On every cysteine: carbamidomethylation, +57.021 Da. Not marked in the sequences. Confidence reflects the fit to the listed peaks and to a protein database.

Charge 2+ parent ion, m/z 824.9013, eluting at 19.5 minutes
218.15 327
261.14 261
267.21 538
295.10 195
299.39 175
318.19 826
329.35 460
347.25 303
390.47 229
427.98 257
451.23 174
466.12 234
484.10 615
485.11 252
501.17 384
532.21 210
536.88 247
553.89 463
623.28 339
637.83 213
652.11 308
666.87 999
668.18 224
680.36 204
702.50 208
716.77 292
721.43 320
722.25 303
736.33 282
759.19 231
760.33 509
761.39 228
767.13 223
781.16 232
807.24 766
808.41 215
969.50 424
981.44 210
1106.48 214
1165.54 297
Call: TSQPEHSVDAIHEAK - high
Matched intensity: 32%; Bonds covered: 7 of 14; Species: Bacillus subtilis; Observed mass: 1647.788 Da
Annotation: 218.15: y2; 347.25: y3; 484.10: y4; 485.11: y4 M+1; 553.89: y10++; 666.87: y12++; 680.36: b6; 969.50: y9; 981.44: b9; 1106.48: y10; 1165.54: b11

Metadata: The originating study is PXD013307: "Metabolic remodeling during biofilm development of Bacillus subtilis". The sample material stems from Bacillus subtilis subsp. subtilis NCIB 3610 = ATCC 6051 = DSM 10. Enzyme used for proteolysis: trypsin. Fragmentation type: HCD. Fragment tolerance: 0.5 m/z.